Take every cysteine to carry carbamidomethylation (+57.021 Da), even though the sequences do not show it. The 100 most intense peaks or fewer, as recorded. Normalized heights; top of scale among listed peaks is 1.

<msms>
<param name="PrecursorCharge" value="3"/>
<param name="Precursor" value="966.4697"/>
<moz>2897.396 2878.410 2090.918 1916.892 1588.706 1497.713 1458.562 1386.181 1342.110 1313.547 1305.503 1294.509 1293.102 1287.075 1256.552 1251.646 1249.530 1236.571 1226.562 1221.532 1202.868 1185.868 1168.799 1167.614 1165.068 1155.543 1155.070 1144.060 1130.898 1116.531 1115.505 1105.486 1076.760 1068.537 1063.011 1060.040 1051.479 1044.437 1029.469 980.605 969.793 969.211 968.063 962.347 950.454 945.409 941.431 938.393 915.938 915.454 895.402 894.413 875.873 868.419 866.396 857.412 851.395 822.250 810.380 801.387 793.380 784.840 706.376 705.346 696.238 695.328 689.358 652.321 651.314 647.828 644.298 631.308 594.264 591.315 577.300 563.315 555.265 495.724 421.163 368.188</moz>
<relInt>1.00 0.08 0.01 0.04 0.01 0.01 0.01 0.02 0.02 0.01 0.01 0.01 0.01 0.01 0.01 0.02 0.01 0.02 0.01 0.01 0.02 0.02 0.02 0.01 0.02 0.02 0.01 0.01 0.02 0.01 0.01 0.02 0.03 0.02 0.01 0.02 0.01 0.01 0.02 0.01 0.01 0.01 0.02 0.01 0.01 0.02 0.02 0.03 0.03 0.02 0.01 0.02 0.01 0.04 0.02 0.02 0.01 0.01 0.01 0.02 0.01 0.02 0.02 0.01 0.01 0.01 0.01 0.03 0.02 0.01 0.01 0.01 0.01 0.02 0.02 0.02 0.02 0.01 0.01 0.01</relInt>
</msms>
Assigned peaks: 577.300 y5, 705.346 y6 +Q, 868.419 y7 +Y, 1068.537 y9 +SI, 1167.614 y10 +V, 1497.713 y13 +SNE, 1293.102 y23^2, 591.315 b5, 651.314 b12^2, 801.387 b15^2 +VSN, 915.454 b17^2 +EV, 1916.892 b18 +S, 851.395 y7-17, 1226.562 y22-18^2, 857.412 b16-17^2, 950.454 b18-17^2, 2897.396 precursor
Likeliest peptide: KALDYVQDHSSGVSNEVSIYQSSIDR (probable, 90%)
PTMs: none; Calculated mass: 2896.3839 Da; Explained intensity: 56%; Bonds covered: 11 of 25; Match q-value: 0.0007

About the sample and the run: The analysed material came from Mus musculus. Proteins were cut into peptides with trypsin. Instrument of acquisition: timsTOF Pro. Charge deconvolution was applied to those fragments whose charge was readable.